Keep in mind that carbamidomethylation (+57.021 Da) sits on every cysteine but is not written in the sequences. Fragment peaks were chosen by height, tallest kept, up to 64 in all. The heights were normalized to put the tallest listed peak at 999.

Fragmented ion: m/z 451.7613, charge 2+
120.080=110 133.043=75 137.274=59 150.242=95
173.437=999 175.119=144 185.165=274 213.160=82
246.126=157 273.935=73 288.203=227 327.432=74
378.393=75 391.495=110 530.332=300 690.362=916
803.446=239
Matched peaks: 175.119 y1 +R, 288.203 y2 +I, 530.332 y4 +LE, 690.362 y5 +C, 803.446 y6 +L, 213.160 b2 +VL, 185.165 a2, 133.043 imm C(cam)
What it could be:
#1 VLCLEIR (0.99)
Elemental formula: C39H71N11O11S
Mass error: +2.8 ppm
Backbone bonds with an ion: 5 of 6
Protein: Tetratricopeptide repeat protein 21B (Ttc21b, Q0HA38)
Residues whose order the peaks leave open: L4-E5

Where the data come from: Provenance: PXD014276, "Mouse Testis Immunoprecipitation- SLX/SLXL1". Taxonomy: Mus musculus. Conditions of this sample: material: testis lysate; treatment: SLX/SLXL1 antibody immunoprecipitation. Protein digestion was performed with trypsin. Fragment ions were generated by HCD.